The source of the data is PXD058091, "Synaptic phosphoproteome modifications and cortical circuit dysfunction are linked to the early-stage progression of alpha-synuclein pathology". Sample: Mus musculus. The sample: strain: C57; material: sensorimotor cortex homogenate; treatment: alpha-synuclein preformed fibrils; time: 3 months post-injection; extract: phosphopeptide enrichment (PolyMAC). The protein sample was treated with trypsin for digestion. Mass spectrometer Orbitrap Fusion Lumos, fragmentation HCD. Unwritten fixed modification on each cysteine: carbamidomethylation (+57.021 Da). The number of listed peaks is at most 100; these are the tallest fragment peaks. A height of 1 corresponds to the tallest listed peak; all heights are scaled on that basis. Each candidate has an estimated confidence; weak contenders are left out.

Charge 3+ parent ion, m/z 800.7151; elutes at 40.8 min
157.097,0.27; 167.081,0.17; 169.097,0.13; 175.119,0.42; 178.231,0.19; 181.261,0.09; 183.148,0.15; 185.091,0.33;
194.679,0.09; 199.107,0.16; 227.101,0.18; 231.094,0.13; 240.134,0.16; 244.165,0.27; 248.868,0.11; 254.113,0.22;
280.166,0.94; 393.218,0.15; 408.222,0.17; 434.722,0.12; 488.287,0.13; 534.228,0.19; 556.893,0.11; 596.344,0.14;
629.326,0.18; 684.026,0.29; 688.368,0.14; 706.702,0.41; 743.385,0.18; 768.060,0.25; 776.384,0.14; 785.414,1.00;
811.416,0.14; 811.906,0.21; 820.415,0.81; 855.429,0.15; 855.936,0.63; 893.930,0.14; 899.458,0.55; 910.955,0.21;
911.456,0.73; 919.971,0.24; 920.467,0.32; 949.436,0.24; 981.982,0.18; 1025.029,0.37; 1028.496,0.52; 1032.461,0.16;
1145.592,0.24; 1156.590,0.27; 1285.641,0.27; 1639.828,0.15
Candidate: SPS(ph)PLQAPEKEKENPAELAER
Estimated probability: 0.70
Other candidates: S(ph)PSPLQAPEKEKENPAELAER (0.20)
Source protein: Protein EFR3 homolog B (Efr3b, Q6ZQ18)
Residues: 214-234
Precursor neutral mass: 2399.123 Da
What each peak is for the leading candidate: {"a(2)": 157.097, "b(2)-H2O": 167.081, "internal-AP": 169.097, "y(1)": 175.119, "b(2)": 185.091, "internal-PE-CO": 199.107, "internal-PE": 227.101, "b(3)-H3PO4": 254.113, "y(7)²⁺": 393.218, "y(4)": 488.287, "y(6)": 688.368, "parent-H3PO4³⁺": 768.060, "y(7)": 785.414, "y(14)-H2O²⁺": 811.416, "y(14)-NH3²⁺": 811.906, "y(14)²⁺": 820.415, "y(15)²⁺": 855.936, "y(8)": 899.458, "y(16)-H2O²⁺": 910.955, "y(16)-NH3²⁺": 911.456, "y(16)²⁺": 919.971, "y(16)²⁺ M+1": 920.467, "y(18)²⁺": 1025.029, "y(9)": 1028.496, "y(10)": 1156.590, "y(11)": 1285.641, "y(14)": 1639.828}